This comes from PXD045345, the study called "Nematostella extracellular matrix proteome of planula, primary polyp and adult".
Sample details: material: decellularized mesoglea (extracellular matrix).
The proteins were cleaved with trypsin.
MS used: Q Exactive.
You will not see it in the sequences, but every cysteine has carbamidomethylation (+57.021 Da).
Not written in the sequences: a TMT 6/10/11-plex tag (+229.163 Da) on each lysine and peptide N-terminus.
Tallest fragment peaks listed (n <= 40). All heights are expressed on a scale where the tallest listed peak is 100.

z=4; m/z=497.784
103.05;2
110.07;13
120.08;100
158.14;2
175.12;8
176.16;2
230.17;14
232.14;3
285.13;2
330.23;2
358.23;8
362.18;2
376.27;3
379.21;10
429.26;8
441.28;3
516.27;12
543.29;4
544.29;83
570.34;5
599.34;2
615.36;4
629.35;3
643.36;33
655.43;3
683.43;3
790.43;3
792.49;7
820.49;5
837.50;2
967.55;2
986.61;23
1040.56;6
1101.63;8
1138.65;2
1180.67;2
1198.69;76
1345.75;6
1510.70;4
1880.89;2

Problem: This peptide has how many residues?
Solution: 13 amino acid residues.

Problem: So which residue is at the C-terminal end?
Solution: Arginine (R)

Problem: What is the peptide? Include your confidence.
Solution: QADVFPDKLHFGR, probability 0.99

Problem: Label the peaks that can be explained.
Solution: {"H immonium": 110.07, "F immonium": 120.08, "y1": 175.12, "intact tag": 230.17, "y2": 232.14, "internal HF": 285.13, "a1": 330.23, "b1": 358.23, "y3-NH3": 362.18, "y3": 379.21, "b2": 429.26, "y4": 516.27, "b3": 544.29, "internal PDK": 570.34, "a4": 615.36, "y5": 629.35, "b4": 643.36, "internal PDKL": 683.43, "b5": 790.43, "internal PDKLH": 820.49, "internal PDKLHF": 967.55, "y6": 986.61, "y7": 1101.63, "y8-H2O": 1180.67, "y8": 1198.69, "y9": 1345.75}

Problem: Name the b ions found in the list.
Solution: b1, b2, b3, b4 and b5.